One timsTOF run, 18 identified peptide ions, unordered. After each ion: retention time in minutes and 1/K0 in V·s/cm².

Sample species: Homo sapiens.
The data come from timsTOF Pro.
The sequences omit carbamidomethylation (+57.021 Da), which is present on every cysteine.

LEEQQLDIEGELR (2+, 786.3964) RT 59.3 min; 1/K0 = 1.027
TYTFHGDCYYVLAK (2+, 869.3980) RT 52.1 min; 1/K0 = 1.126
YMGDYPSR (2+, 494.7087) RT 26.4 min; 1/K0 = 0.847
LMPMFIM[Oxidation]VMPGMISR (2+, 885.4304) RT 98.6 min; 1/K0 = 1.083
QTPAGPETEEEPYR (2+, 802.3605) RT 32.7 min; 1/K0 = 0.985
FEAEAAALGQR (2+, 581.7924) RT 39.1 min; 1/K0 = 0.881
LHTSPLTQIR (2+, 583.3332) RT 32.6 min; 1/K0 = 0.892
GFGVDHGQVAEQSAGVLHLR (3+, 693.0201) RT 51.8 min; 1/K0 = 0.992
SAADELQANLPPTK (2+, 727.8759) RT 48.2 min; 1/K0 = 0.982
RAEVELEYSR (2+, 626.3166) RT 29.8 min; 1/K0 = 0.938
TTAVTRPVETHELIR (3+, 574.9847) RT 33.3 min; 1/K0 = 0.860
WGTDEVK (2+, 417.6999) RT 27.3 min; 1/K0 = 0.787
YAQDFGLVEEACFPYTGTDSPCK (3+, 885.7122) RT 79.0 min; 1/K0 = 0.999
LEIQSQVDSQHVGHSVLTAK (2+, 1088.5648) RT 43.6 min; 1/K0 = 1.252
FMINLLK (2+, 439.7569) RT 69.2 min; 1/K0 = 0.805
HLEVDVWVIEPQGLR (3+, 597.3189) RT 77.8 min; 1/K0 = 0.879
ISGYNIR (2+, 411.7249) RT 28.5 min; 1/K0 = 0.780
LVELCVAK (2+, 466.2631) RT 41.9 min; 1/K0 = 0.809